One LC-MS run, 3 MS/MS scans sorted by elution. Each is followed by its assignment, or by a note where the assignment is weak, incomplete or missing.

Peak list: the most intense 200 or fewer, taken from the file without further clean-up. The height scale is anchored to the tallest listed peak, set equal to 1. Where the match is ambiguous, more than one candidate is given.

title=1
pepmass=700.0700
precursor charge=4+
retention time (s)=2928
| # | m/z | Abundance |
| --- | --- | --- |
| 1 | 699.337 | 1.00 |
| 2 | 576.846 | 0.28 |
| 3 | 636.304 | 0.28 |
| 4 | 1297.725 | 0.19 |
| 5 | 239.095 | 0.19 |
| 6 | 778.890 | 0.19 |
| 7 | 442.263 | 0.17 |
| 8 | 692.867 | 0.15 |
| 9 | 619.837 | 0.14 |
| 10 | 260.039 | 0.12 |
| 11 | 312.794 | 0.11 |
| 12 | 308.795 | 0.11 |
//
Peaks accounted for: y8²⁺ (442.26), y11²⁺ (576.85), y14²⁺ (778.89)
Peptide matches:
- TPYHHSDGESEC[Carbamidomethyl]DEGVLGVPTTRPR picked at isotope +1	0.60
Measured neutral mass: 2796.251 Da (M+1 peak)

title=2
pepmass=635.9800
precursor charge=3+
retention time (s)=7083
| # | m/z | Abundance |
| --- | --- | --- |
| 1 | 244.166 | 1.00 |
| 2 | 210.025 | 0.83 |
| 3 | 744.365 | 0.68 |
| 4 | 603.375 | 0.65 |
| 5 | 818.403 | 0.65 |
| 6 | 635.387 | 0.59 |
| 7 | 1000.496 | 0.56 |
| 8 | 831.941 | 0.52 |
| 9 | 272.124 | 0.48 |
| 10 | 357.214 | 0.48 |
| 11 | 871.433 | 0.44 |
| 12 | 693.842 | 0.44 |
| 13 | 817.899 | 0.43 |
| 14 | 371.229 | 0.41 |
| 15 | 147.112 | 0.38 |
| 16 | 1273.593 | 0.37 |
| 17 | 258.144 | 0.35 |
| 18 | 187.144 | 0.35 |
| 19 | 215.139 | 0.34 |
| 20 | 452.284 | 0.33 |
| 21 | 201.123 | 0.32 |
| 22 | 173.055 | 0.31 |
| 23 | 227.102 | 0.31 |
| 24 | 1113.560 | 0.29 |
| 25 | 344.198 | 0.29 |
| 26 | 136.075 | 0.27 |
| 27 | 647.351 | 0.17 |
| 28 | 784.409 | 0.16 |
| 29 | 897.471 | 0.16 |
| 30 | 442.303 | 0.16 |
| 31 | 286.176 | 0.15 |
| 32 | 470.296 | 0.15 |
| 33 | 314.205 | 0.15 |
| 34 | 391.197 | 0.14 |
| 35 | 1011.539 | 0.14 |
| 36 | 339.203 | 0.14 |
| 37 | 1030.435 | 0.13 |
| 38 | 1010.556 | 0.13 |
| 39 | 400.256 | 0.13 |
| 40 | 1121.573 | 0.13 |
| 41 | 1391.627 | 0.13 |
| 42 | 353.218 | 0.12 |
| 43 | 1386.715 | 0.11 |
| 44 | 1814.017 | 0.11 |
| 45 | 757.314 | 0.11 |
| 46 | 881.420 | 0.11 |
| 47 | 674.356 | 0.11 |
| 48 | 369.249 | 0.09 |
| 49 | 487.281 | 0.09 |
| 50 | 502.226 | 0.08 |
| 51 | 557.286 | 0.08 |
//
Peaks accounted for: y1 (147.11), y2 (244.17), y5 (647.35), y6 (784.41), y7 (871.43), y9 (1113.56), y9²⁺ (557.29), y10 (1273.59), y11²⁺ (693.84), y12²⁺ (744.37), y13²⁺ (817.90), b2 (173.06), b3 (272.12), b5-H2O (502.23), int(TI-CO) (187.14), int(TI) (215.14), y13²⁺+i (818.40)
Peptide matches:
- N[Deamidated]GVFTIC[Carbamidomethyl]IESHQFQPK	0.90
Measured neutral mass: 1904.918 Da

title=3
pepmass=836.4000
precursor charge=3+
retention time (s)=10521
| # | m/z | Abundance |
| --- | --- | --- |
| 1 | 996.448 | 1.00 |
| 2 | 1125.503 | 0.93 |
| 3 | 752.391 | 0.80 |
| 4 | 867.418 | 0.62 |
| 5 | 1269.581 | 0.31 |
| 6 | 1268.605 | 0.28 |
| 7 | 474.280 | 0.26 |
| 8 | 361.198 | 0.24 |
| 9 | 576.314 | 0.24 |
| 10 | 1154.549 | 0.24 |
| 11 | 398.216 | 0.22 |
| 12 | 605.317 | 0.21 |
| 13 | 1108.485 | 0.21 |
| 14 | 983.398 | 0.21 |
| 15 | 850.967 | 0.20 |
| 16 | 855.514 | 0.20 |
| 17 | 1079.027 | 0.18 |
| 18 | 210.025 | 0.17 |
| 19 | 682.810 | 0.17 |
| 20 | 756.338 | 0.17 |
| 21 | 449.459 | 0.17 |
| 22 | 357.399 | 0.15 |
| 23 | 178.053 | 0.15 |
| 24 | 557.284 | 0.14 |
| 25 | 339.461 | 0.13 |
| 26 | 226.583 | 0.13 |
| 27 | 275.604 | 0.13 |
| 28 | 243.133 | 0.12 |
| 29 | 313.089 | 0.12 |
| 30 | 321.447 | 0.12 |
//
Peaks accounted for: y2 (361.20), y3 (474.28), y4 (605.32), y5 (752.39), y6 (867.42), y7 (996.45), y8 (1125.50), b3 (398.22), b11 (1154.55), b12 (1268.61), y8-NH3 (1108.49), int(LE) (243.13)
Peptide matches:
- IFHLGLGDDDANLEEDFMIWR picked at isotope +1	0.95
- IFHLGLGDDDAN[Deamidated]LEEDFMIWR	0.05
The extra dalton could be deamidation or an isotope peak.
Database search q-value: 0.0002
Measured neutral mass: 2506.178 Da (M+1 peak)

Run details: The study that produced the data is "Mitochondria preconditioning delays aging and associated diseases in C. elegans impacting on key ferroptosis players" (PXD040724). Biological source: Caenorhabditis elegans. Recorded for this sample: material: whole worms; extract: tryptic digest of worm lysate. Digestion: trypsin. Spectra were acquired on Q Exactive.